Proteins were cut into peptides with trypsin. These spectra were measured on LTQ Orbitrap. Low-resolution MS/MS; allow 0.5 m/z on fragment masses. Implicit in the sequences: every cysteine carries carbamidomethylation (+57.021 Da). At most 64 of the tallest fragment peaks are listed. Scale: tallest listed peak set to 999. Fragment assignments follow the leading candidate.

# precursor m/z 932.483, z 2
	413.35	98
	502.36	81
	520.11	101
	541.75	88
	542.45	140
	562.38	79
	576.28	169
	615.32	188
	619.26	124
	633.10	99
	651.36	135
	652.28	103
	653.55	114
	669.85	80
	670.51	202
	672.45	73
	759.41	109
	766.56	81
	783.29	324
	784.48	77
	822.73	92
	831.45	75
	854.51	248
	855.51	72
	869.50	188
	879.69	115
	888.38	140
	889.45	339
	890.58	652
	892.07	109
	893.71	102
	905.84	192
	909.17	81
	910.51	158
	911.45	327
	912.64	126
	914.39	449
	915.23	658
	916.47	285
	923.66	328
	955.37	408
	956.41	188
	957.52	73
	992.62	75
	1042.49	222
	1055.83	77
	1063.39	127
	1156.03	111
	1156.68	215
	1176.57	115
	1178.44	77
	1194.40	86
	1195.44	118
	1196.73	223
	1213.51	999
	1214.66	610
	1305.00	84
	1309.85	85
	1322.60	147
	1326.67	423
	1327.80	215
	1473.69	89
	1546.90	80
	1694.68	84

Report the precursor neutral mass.
With 1.00728 as the proton mass, (m/z − 1.00728) × 2 = 1862.951 Da.

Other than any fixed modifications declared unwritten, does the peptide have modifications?
Yes, this peptide carries oxidation on M1 and a heavy SILAC label on K17.

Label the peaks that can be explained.
y3 (413.35); y4 (542.45); y5 (670.51); y6 (783.29); y7 (854.51); y8 (955.37); y9 (1042.49); y10 (1156.68); y11 (1213.51); y12 (1326.67); y13 (1473.69); b6 (651.36); b9 (909.17); b12 (1194.40); b13 (1322.60); b5-H2O (520.11); b6-H2O (633.10); b10-H2O (992.62); b11-H2O (1063.39); b12-H2O (1176.57); b15-H2O (1546.90); b16-NH3 (1694.68); precursor-H2O^2 (923.66); y6 M+1 (784.48); y7 M+1 (855.51); y8 M+1 (956.41); y11 M+1 (1214.66); y12 M+1 (1327.80)

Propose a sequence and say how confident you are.
M[Oxidation]AATFIGNSTAIQELFK[Label:13C(6)]
Match confidence: secure, 99%